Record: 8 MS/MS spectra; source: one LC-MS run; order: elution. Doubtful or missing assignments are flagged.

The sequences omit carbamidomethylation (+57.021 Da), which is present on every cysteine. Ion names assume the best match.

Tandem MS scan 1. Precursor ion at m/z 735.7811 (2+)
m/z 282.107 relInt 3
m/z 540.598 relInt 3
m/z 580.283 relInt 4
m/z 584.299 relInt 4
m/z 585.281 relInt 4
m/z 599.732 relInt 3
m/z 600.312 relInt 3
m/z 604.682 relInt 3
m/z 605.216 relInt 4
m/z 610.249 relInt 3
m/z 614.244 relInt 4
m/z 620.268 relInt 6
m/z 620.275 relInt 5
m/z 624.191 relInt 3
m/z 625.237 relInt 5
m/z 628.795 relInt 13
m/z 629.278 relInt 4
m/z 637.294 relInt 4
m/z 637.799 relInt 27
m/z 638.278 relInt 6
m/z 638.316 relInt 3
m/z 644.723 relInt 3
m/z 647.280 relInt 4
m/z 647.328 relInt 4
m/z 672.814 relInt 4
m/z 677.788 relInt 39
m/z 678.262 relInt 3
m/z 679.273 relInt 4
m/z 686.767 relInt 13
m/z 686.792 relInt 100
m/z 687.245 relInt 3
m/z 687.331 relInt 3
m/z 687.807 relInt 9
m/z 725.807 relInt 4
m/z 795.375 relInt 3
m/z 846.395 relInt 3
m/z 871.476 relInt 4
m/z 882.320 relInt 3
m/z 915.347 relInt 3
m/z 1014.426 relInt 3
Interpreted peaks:
678.262	y11++
625.237	b5
915.347	y8-H3PO4
1014.426	y9-H3PO4
629.278	y11-H3PO4++
882.320	b8-H2O
686.792	prec-H3PO4++
Proposed peptide: DSRVS(ph)TSSQES(ph)K [25%]; DSRVS(ph)TSS(ph)QESK [20%]; DSRVS(ph)TS(ph)SQESK [15%]; DSRVS(ph)T(ph)SSQESK [5%]

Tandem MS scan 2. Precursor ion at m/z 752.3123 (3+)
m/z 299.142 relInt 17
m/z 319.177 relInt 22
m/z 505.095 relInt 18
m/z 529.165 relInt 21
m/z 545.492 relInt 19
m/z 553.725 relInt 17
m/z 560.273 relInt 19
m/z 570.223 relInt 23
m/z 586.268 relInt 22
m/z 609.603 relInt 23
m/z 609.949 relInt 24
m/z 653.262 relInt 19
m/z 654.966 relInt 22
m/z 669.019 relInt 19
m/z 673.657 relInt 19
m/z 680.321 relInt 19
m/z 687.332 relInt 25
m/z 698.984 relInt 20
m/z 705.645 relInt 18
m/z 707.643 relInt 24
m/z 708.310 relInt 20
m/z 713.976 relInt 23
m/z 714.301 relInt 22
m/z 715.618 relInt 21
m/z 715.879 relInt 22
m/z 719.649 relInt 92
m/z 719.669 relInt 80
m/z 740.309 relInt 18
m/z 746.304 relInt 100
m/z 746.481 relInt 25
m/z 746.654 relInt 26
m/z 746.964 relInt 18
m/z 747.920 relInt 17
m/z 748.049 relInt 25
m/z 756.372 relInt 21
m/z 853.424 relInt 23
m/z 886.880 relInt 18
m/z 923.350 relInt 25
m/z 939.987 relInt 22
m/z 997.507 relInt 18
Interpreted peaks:
319.177	y3 +GSR
756.372	y7
853.424	y8 +P
923.350	b8
719.649	prec-H3PO4+++
746.304	prec-H2O+++
Proposed peptide: ESLS(ph)THTSPSQS(ph)PNSVHGSR [15%]; ES(ph)LSTHTSPSQS(ph)PNSVHGSR [10%]; ESLSTHTS(ph)PSQS(ph)PNSVHGSR [10%]; ESLST(ph)HTSPSQS(ph)PNSVHGSR [5%]

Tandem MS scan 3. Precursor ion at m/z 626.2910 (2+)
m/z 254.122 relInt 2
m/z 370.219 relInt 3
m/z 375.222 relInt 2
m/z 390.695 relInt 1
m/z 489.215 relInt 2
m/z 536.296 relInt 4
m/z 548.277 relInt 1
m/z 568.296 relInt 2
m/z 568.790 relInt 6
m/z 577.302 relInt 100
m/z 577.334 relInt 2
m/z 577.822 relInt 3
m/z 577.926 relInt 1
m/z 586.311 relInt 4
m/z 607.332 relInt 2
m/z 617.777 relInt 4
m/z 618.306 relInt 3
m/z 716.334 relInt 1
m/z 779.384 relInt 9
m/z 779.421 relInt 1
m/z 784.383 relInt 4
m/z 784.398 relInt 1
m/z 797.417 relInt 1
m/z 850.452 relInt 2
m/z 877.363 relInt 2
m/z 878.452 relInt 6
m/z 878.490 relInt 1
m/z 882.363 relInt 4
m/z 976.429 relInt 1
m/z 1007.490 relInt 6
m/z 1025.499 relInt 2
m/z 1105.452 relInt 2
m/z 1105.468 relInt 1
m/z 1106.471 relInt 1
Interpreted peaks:
375.222	y3 +VEK
618.306	y6 +AGD
882.363	y8 +PS(ph)
370.219	b3 +NRV
877.363	b8
976.429	b9 +V
1105.468	b10 +E
784.383	y8-H3PO4
254.122	b2-NH3
536.296	b5-H3PO4
607.332	b6-H3PO4
779.384	b8-H3PO4
878.452	b9-H3PO4
1007.490	b10-H3PO4
577.302	prec-H3PO4++
617.777	prec-NH3++
1106.471	b10 isotope
Proposed peptide: NRVPS(ph)AGDVEK [99%]
Cleavages seen: 5 of 10
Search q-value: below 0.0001

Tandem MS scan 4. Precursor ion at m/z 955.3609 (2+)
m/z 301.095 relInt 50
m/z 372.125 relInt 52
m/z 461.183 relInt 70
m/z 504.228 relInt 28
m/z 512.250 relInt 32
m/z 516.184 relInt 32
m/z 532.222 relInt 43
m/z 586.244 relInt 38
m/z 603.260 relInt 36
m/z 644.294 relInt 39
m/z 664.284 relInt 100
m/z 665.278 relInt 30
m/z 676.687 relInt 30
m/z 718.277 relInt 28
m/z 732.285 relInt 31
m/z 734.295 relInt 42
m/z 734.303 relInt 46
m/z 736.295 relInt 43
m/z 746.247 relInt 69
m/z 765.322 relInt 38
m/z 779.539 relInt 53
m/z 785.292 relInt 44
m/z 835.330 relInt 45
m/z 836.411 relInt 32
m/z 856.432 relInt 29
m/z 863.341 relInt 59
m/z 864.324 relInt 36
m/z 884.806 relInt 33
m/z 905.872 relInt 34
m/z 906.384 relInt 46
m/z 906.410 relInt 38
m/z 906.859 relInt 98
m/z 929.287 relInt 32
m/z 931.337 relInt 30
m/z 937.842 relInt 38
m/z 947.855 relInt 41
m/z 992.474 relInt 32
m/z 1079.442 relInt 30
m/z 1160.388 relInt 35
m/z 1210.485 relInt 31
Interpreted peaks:
516.184	y4
461.183	b5
532.222	b6 +A
603.260	b7 +A
734.295	b8 +M
863.341	b9 +E
785.292	y7-H2O
835.330	y16-H3PO4++
504.228	a6
Proposed peptide: AACSAAAMEEDSEASSS(ph)R [30%]; AACSAAAMEEDSEAS(ph)SSR [30%]; AACSAAAMEEDSEASS(ph)SR [20%]; AACSAAAMEEDS(ph)EASSSR [5%]

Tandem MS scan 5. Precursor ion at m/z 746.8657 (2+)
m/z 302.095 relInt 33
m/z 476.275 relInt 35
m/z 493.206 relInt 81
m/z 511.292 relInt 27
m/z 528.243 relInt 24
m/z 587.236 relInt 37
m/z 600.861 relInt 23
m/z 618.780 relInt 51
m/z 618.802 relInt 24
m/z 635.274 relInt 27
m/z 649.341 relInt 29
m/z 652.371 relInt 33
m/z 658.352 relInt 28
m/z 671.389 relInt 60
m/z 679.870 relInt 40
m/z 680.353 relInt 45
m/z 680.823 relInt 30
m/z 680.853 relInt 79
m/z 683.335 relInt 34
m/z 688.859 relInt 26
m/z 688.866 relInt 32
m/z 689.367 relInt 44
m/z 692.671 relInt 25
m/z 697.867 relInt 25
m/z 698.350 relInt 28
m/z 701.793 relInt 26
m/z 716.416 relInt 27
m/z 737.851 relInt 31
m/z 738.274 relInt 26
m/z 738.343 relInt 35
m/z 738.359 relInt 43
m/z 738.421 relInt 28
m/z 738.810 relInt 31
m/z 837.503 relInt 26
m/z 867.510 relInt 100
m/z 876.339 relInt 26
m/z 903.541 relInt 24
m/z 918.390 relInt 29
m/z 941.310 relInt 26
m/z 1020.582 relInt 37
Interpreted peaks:
671.389	y6
867.510	y8 +PV
618.802	y11++ +TS(ph)T
476.275	y9-NH3++
528.243	b5-H3PO4
918.390	b8-NH3
697.867	prec-H3PO4++
737.851	prec-H2O++
738.343	prec-NH3++
Proposed peptide: QQTS(ph)TPVLTQPGR [60%]; QQTST(ph)PVLTQPGR [20%]; QQT(ph)STPVLTQPGR [10%]

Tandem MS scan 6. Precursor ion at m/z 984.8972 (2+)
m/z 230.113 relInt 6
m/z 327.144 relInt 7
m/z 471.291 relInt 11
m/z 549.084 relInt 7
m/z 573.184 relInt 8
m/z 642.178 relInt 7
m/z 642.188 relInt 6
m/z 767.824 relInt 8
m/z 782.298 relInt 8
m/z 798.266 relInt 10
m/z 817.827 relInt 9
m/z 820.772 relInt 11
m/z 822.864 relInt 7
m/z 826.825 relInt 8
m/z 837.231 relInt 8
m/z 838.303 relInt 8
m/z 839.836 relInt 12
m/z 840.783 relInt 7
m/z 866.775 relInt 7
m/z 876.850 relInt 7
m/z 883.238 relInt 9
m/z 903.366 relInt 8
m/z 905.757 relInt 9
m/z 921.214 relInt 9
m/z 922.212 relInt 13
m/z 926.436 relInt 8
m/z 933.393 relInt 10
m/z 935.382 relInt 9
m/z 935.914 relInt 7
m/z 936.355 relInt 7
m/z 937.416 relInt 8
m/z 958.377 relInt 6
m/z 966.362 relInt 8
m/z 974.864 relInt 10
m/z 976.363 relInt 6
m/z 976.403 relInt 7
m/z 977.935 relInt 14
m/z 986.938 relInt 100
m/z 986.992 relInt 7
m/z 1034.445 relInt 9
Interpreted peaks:
933.393	y7
1034.445	y8 +T
903.366	y14++
935.914	prec-H3PO4++
Proposed peptide: YQTGEY(ph)LTEQEDEQR [50%]; Y(ph)QTGEYLTEQEDEQR [5%]

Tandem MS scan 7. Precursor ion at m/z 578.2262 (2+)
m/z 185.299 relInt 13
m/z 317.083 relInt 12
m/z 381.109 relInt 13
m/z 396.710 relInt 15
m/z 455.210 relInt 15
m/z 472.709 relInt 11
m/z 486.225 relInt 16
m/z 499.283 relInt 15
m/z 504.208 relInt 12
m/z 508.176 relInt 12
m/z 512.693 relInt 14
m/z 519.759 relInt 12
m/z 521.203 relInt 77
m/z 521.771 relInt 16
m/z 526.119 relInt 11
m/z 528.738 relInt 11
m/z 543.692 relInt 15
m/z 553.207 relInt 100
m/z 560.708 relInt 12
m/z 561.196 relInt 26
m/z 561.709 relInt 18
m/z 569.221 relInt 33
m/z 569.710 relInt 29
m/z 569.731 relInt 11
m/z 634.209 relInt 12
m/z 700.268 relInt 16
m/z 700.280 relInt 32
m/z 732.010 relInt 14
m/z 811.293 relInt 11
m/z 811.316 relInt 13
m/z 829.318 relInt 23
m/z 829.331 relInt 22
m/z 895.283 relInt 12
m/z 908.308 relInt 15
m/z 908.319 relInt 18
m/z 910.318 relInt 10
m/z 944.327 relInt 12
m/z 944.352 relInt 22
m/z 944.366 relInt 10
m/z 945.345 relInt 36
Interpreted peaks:
553.207	y3 +YY(ph)K
700.280	y4 +F
829.318	y5 +E
944.352	y6 +D
521.203	y7++ +P
512.693	y7-NH3++
569.221	prec-H2O++
569.710	prec-NH3++
Proposed peptide: NPDEFYY(ph)K [55%]; NPDEFY(ph)YK [40%]

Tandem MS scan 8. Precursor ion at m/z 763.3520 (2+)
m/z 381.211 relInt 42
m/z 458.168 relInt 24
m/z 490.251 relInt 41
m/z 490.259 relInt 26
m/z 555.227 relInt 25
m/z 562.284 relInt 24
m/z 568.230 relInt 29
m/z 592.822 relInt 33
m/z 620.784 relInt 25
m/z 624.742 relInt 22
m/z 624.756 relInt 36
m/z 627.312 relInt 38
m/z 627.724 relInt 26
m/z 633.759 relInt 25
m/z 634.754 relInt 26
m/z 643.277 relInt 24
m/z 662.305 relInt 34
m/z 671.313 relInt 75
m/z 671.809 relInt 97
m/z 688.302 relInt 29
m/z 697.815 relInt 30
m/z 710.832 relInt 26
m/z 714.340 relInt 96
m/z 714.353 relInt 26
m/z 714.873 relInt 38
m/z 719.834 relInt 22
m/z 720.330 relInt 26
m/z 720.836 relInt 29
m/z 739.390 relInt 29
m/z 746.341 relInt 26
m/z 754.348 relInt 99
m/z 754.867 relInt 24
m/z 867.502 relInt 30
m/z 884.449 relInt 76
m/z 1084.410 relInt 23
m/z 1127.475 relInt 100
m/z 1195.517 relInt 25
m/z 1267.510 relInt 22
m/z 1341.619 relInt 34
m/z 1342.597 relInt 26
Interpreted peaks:
490.251	y4
627.312	y5 +H
714.340	y6 +S
884.449	y8 +GI
1127.475	y9 +Y(ph)
620.784	y10++ +L
1341.619	y11 +T
671.313	y11++
719.834	y12++ +P
633.759	b11++
555.227	y9-H2O++
662.305	y11-H2O++
710.832	y12-H2O++
381.211	b4-H2O
624.756	b11-H2O++
714.353	prec-H3PO4++
754.348	prec-H2O++
458.168	int. TLY(ph)
671.809	y11++ isotope
720.330	y12++ isotope
720.836	y12++ 2nd isotope
Proposed peptide: SPTLY(ph)GISHDDLK [99%]
Cleavages seen: 9 of 12
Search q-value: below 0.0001

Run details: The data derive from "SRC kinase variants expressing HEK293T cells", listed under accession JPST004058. Organism of origin: Homo sapiens. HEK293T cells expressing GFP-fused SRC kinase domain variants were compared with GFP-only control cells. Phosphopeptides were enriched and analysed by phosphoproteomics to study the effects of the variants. The digestion used trypsin.